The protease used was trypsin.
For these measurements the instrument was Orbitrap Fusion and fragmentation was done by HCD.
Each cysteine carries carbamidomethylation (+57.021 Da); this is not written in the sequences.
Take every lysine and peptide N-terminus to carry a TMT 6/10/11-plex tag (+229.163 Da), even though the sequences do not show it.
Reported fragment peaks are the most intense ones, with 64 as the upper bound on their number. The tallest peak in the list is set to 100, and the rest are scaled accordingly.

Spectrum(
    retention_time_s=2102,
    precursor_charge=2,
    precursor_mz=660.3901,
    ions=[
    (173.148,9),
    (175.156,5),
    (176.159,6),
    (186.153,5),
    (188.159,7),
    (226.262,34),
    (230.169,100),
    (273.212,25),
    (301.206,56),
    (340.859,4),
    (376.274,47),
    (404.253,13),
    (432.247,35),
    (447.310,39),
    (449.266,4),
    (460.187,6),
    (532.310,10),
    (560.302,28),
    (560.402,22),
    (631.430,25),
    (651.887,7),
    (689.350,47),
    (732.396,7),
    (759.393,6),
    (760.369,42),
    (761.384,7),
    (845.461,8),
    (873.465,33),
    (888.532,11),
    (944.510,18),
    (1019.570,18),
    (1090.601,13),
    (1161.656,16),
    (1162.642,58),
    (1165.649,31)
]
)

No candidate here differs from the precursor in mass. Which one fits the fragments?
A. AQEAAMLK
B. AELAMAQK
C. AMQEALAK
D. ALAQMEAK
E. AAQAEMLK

Answer: C
Number of matched b and y ions: 4 for A, 4 for B, 12 for C, 6 for D and 4 for E.

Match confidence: 0.99
Matched peaks: y1 376.274, y2 447.310, y3 560.402, y4 631.430, y6 888.532, y7 1019.570, b1 301.206, b2 432.247, b3 560.302, b4 689.350, b6 873.465, b7 944.510, a1 273.212, a2 404.253, a3 532.310, internal MQEA 460.187, tag ion 230.169